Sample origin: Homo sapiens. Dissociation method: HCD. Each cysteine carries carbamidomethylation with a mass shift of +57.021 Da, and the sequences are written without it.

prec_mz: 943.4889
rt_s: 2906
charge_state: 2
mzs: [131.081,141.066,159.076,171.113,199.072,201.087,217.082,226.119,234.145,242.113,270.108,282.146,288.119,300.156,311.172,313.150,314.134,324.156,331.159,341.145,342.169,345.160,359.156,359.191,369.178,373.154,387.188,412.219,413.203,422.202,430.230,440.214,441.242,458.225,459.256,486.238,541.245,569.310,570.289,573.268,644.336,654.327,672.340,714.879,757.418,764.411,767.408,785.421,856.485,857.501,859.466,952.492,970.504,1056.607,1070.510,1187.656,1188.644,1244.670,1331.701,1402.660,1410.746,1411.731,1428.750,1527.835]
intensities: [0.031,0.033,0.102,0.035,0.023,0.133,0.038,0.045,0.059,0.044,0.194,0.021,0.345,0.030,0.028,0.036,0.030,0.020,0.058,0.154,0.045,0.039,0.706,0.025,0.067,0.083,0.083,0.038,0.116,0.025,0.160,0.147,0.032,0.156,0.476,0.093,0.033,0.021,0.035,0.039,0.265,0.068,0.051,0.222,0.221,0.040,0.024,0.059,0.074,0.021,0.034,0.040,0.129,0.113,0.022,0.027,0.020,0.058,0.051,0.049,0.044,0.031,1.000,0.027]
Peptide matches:
1. ASEAVPSGMLSVLGQPQSK - 0.99
Monoisotopic mass: 1884.9615 Da
Error: +0.9 ppm
Matched intensity: 85%
Bonds covered: 13 of 18
From protein: Malonyl-CoA-acyl carrier protein transacylase, mitochondrial (MCAT, Q8IVS2)
Residues: 185-203
Protein's organism: Homo sapiens
Order not fixed by the main ion series: A1-S2, L10-S11, G14-Q15, P16-Q17, S18-K19
Fragment matches: a2 = 131.081 | b2-H2O = 141.066 | b2 = 159.076 | AV internal = 171.113 | SE-H2O internal = 199.072 | EA internal = 201.087 | SE internal = 217.082 | QP internal = 226.119 | y2 = 234.145 | PSG internal = 242.113 | b3-H2O = 270.108 | EAV-H2O internal = 282.146 | b3 = 288.119 | EAV internal = 300.156 | PQS internal = 313.150 | a4 = 331.159 | b4-H2O = 341.145 | b4 = 359.156 | PSGM internal = 373.154 | SEAV internal = 387.188 | a5 = 430.230 | b5-H2O = 440.214 | y4-H2O = 441.242 | b5 = 458.225 | y4 = 459.256 | PSGML internal = 486.238 | y5-H2O = 569.310 | y5-NH3 = 570.289 | PSGMLS internal = 573.268 | y6 = 644.336 | y14(2+) = 714.879 | y7 = 757.418 | y15(2+) = 764.411 | y8 = 856.485 | y10 = 1056.607 | y11 = 1187.656 | y12 = 1244.670 | y13 = 1331.701 | y14-H2O = 1410.746 | y14-NH3 = 1411.731 | y14 = 1428.750 | y15 = 1527.835